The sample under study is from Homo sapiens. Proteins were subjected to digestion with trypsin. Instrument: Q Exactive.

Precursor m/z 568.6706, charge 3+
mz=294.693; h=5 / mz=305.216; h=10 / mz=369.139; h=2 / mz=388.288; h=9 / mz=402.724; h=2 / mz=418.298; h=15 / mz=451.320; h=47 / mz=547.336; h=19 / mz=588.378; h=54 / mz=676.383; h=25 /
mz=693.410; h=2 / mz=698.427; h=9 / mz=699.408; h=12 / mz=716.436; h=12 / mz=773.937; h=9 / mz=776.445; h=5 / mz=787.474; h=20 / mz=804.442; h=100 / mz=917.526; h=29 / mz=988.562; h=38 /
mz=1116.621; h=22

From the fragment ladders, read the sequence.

The uncharged mass of the precursor at m/z 568.6706 (3+) is 1702.990 Da.

We read the y series from the C-terminus, starting from water plus a proton (19.018):
y1 451.320: +432.302 = K(+304.21)
y2 588.378: +137.058 = H
y3 716.436: +128.058 = Q
y4 787.474: +71.038 = A
Delta (MH+ - last y): 916.52 = a gap that this step does not resolve

b series read N-terminus first; origin at a proton (1.007):
b1 418.298: +417.291 = L/I with the terminal +304.21
b2 547.336: +129.038 = E
b3 676.383: +129.047 = E
b4 804.442: +128.059 = Q
b5 917.526: +113.084 = L/I
b6 988.562: +71.036 = A
b7 1116.621: +128.059 = Q
What is left from the last b ion to MH+ less water: 569.37 = a gap (could be H + K(+304.21), in either order)

The match is the peptide (+304.21)-LEEQIAQHK(+304.21). Its calculated mass is 1702.986 Da. The mass differences alone cannot distinguish L from I.

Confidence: confident
Peak labels:
294.69  y(2)^2
305.22  tag ion
418.30  b(1)
451.32  y(1)
547.34  b(2)
588.38  y(2)
676.38  b(3)
698.43  y(3)-H2O
699.41  y(3)-NH3
716.44  y(3)
776.45  a(4)
787.47  y(4)
804.44  b(4)
917.53  b(5)
988.56  b(6)
1116.62  b(7)